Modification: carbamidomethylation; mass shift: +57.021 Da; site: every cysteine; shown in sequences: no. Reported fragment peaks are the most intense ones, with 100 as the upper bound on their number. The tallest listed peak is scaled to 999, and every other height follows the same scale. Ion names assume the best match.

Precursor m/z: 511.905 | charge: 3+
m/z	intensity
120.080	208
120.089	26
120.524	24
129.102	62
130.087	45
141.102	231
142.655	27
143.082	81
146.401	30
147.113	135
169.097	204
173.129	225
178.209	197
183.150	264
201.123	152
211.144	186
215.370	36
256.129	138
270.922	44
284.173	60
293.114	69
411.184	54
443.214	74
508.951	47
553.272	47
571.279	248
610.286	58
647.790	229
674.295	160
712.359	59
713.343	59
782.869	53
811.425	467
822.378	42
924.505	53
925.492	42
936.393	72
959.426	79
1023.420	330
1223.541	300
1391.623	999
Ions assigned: y1 +K = 147.113, y2 +H = 284.173, y5 +DM(+15.99)Q = 674.295, y6(2+) +F = 411.184, y7 +D = 936.393, y8 +S = 1023.420, y10 +SL = 1223.541, y11(2+) +A = 647.790, y12 +P = 1391.623, b2 +AA = 143.082, b8 = 713.343, y1-H2O = 129.102, y1-NH3 = 130.087, y8-CH4SO = 959.426, int(AP-CO) = 141.102, int(AP) = 169.097, int(SL-CO) = 173.129, int(SL) = 201.123, int(PAS) = 256.129, imm(F) = 120.080
Proposed peptides:
1) AAPASLSDFDM(+15.99)QHK (99%)
Monoisotopic mass: 1532.6929 Da
Matched intensity: 65%
Bonds covered: 9 of 13
Protein: Isocitrate dehydrogenase [NAD] subunit gamma, mitochondrial-like (LOC113502727, A0A7E5WHI0)
Residues: 25-38
Specificity: one end was not made by the enzyme
Stretches of unproven order: S5-L6, D10-Q12

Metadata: Species listed for the study: Spodoptera frugiperda and Trichoplusia ni. Experimental condition: strain: High Five; material: cells; extract: tryptic peptides, high pH reversed-phase prefractionated; method: MaxQuant Andromeda peak list, HCD FTMS. Protein digestion was performed with trypsin. Multiply charged fragments may be listed at their singly charged m/z, since the data were charge-deconvoluted.